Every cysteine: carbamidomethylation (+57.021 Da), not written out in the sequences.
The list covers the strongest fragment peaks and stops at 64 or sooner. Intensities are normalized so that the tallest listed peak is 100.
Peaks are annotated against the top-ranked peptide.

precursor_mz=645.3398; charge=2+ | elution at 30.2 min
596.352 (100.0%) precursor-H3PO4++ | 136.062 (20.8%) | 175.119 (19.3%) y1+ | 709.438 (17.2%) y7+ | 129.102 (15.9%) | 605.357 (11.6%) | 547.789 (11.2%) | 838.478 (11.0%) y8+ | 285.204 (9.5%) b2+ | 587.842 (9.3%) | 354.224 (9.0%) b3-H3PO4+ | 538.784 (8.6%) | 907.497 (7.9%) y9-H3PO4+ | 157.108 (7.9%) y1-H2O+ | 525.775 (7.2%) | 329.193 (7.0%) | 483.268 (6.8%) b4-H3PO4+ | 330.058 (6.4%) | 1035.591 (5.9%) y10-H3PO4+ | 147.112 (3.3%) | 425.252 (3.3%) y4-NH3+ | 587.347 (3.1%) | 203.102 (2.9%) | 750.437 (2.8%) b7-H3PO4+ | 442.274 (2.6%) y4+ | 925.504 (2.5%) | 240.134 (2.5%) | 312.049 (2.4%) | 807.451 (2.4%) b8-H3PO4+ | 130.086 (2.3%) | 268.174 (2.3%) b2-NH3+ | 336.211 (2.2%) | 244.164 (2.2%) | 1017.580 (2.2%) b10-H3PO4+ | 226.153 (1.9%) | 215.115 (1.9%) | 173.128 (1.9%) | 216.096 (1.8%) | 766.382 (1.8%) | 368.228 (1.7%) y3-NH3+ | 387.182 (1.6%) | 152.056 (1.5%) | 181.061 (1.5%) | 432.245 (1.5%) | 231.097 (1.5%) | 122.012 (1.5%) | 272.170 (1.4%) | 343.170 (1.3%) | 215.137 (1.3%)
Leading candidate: RKS[+79.9663]EPAVGPLR (prob. 99%)
Molecular formula: C52H93N18O18P
Calculated mass: 1288.6653 Da
Intensity explained: 60%
Bonds covered: 5 of 10
From protein: Sorbin and SH3 domain-containing protein 2 (Sorbs2, Q3UTJ2)
Measured neutral mass: 1288.665 Da

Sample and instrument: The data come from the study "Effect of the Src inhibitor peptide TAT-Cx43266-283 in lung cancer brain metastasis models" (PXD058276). Source organism: Mus musculus. Experimental condition: extract: phosphopeptides (titanium dioxide enrichment). Peptides were generated by digestion with trypsin. Instrument used: Q Exactive.